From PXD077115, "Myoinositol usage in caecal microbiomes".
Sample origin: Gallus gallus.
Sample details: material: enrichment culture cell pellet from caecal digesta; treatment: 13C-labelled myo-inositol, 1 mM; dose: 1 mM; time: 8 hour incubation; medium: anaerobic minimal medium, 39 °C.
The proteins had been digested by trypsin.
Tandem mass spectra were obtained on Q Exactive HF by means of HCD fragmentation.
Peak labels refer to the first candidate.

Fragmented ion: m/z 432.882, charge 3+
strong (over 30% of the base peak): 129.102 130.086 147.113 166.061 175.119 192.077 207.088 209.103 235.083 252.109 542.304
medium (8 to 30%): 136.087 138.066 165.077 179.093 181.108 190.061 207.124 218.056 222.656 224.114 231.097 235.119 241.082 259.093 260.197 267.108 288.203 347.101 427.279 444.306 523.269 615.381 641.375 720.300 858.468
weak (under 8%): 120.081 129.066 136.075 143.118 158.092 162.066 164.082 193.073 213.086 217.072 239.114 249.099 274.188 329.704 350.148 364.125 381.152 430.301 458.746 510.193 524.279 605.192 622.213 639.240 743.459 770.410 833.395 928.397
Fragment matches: y1 +R 175.119, y2 +L 288.203, y3 +R 444.306, y3^2 222.656, y5^2 +VD 329.704, y7^2 +EE 458.746, y8^2 +E 523.269, b2 +NH 252.109, b3 +E 381.152, b4 +E 510.193, b5 +E 639.240, y1-NH3 158.092, y3-NH3 427.279, y4-NH3 542.304, y5-NH3 641.375, y6-NH3 770.410, b2-NH3 235.083, b3-NH3 364.125, b5-NH3 622.213, b6-H2O 720.300, a2 224.114, int(EE-CO) 231.097, int(HE-CO) 239.114, int(EE-H2O) 241.082, int(HE-H2O) 249.099, int(EE) 259.093, int(HE) 267.108
Peptide candidates: {"NHEEEVDRLR": "99%"}
Modified residues: none; Matched intensity: 46%; Bond coverage: 7 of 9; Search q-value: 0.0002; Protein match: Keratin, type I cytoskeletal 20 (KRT40, A0A8V0ZQ00); Residues: 218-227; Protein's organism: Gallus gallus; Order taken from the database: N1-H2, V6-D7